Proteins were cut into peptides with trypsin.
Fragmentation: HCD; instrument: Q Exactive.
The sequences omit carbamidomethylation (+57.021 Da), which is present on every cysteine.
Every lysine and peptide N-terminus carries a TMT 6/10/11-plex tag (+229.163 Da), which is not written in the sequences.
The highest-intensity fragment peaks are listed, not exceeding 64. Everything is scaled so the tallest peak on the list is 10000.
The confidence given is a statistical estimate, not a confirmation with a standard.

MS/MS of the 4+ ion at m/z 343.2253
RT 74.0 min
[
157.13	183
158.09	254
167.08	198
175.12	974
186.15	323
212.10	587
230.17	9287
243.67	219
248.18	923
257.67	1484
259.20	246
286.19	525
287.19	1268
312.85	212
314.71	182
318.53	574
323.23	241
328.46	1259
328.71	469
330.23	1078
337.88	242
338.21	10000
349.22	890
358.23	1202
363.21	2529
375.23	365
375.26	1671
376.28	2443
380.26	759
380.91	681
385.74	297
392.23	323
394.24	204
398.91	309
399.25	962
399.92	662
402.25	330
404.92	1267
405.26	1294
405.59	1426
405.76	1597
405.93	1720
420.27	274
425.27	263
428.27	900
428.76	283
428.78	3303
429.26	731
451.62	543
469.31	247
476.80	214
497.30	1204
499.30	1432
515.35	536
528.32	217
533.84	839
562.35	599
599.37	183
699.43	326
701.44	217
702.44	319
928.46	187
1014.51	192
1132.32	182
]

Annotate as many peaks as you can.
376.28 -> y(1)+; 323.23 -> y(3)++; 380.26 -> y(4)++; 428.78 -> y(5)++; 286.19 -> y(5)+++; 287.19 -> b(1)+; 358.23 -> b(2)+; 257.67 -> b(3)++; 363.21 -> b(5)++; 515.35 -> y(2)-NH3+; 420.27 -> y(5)-NH3++; 533.84 -> y(7)-NH3++; 497.30 -> b(3)-NH3+; 259.20 -> a(1)+; 330.23 -> a(2)+; 230.17 -> whole tag

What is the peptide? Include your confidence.
1. GARPNIRK (0.99)

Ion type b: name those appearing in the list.
b1, b2, b3 and b5.